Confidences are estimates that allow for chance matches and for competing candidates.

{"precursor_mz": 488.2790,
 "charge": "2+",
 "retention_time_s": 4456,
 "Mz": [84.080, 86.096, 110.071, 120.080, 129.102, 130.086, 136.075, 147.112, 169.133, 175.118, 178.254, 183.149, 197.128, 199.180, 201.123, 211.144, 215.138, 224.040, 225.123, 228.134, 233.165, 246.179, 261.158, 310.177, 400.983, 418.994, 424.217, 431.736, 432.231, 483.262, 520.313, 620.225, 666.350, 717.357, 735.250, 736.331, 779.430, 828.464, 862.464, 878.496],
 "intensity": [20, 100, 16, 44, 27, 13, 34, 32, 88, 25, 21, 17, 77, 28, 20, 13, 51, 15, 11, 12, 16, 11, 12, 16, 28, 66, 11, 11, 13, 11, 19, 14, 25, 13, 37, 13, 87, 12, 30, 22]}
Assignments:
mz,ion
86.096,L/I immonium
169.133,a2
779.430,y6
197.128,b2
136.075,Y immonium
147.112,y1
129.102,y1-H2O
666.350,y5
878.496,y7
84.080,K-NH3 immonium
310.177,y2
130.086,y1-NH3
424.217,y3
Putative IDs:
  PVLLENYK | 99%
Modifications: none
Chemical formula: C46H74N10O13
Theoretical neutral mass: 974.5437 Da
Precursor mass error: -0.2 ppm
Cleavages seen: 6 of 7
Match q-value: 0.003
Precursor neutral mass: 974.543 Da

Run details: Experimental condition: organism: Saccharomyces cerevisiae. The peptides result from digestion with trypsin. MS/MS fragmentation: HCD.